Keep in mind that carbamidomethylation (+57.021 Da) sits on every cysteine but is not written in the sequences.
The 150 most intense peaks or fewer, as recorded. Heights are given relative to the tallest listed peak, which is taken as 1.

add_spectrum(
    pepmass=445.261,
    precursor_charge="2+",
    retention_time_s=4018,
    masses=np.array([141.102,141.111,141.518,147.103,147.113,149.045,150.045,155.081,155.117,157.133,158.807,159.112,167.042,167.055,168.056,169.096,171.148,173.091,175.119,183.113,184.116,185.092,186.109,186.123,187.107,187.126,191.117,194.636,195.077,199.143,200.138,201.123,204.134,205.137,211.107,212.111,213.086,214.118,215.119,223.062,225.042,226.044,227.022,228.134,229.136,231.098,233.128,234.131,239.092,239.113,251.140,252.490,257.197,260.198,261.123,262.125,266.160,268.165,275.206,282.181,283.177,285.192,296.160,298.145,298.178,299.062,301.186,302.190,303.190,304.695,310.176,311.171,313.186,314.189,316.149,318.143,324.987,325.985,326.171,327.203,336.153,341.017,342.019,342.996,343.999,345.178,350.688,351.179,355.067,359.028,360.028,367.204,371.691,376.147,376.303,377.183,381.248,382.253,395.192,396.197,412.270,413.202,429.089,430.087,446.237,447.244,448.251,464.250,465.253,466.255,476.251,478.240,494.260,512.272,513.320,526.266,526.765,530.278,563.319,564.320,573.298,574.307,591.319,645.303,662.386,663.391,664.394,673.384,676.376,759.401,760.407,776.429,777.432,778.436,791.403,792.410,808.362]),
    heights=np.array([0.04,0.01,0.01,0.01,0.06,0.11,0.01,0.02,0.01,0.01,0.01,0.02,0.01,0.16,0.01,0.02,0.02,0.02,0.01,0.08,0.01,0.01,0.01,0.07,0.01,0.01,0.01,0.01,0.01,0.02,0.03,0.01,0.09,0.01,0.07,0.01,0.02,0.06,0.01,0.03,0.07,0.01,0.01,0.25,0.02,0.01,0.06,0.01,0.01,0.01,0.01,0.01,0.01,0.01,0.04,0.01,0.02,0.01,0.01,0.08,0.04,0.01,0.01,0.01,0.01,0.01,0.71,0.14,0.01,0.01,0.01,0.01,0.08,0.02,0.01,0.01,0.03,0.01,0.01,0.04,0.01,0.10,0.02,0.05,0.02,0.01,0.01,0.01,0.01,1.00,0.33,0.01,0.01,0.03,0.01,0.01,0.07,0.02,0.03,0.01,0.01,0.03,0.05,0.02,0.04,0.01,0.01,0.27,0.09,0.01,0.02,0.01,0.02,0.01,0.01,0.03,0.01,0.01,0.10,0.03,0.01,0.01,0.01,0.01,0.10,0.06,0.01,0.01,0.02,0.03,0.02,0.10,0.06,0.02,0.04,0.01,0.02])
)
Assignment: INVVYPGK
Match confidence: confident
Could also be: none in contention
Modified residues: none; Bonds covered: 7 of 7; Measured neutral mass: 888.507 Da; Residues the ladder does not order: none
Fragment assignments:
147.113,y1
155.081,internal PG
171.148,internal VV-CO
186.123,y2-H2O
187.107,y2-NH3
187.126,y2-H2O 13C
199.143,internal VV
200.138,a2
204.134,y2
205.137,y2 13C
211.107,b2-NH3
212.111,b2-NH3 13C
214.118,internal NV
215.119,internal NV 13C
228.134,b2
229.136,b2 13C
233.128,internal YP-CO
234.131,internal YP-CO 13C
261.123,internal YP
262.125,internal YP 13C
283.177,y3-H2O
301.186,y3
302.190,y3 13C
303.190,y3 13C2
310.176,b3-NH3
313.186,internal NVV
314.189,internal NVV 13C
318.143,internal YPG
327.203,b3
446.237,y4-H2O
447.244,y4-H2O 13C
448.251,y4-H2O 13C2
464.250,y4
465.253,y4 13C
466.255,y4 13C2
476.251,internal NVVY
563.319,y5
564.320,y5 13C
662.386,y6
663.391,y6 13C
664.394,y6 13C2
759.401,y7-NH3
760.407,y7-NH3 13C
776.429,y7
777.432,y7 13C
778.436,y7 13C2

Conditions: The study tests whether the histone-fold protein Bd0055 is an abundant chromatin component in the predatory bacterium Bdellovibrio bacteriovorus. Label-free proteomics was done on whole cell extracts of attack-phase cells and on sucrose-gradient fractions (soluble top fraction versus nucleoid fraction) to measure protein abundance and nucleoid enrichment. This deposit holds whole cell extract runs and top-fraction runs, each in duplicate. The proteins underwent trypsin digestion. These are HCD spectra.